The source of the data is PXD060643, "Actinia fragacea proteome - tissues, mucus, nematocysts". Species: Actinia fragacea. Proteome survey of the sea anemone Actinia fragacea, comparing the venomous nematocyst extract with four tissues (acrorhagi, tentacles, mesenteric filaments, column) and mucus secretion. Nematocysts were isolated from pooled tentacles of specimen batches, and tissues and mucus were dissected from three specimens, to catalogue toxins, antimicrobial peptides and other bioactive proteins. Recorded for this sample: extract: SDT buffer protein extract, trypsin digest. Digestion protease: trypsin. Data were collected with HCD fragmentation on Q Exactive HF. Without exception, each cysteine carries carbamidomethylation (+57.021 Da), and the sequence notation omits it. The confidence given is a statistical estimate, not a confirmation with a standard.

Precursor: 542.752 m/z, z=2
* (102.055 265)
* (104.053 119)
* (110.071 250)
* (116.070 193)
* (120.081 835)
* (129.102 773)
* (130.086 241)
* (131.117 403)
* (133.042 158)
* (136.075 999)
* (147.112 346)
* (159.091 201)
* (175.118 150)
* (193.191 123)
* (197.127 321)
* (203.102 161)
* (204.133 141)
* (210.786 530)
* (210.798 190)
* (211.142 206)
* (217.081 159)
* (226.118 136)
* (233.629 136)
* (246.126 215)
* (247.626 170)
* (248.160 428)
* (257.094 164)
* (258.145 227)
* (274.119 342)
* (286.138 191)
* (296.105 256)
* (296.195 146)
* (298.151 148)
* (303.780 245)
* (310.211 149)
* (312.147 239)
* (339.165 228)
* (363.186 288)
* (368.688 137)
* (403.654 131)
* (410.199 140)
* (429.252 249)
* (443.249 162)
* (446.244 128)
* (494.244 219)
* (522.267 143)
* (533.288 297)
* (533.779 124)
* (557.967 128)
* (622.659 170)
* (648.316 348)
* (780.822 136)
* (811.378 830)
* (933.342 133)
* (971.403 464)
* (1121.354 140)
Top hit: ICYDGLDTK (99%)
Monoisotopic mass: 1083.4907 Da
Intensity explained: 42%
Neutral mass: 1083.489 Da
Peptide ends: one end was not made by the enzyme
What each peak is: {"y1+": 147.112, "y2+": 248.160, "y3+": 363.186, "y5+": 533.288, "y6+": 648.316, "y7+": 811.378, "y8+": 971.403, "b2+": 274.119, "y1-H2O+": 129.102, "y1-NH3+": 130.086, "y5-H2O++": 258.145, "a2+": 246.126, "int(DGL)": 286.138, "imm. C(cam)": 133.042, "imm. Y": 136.075}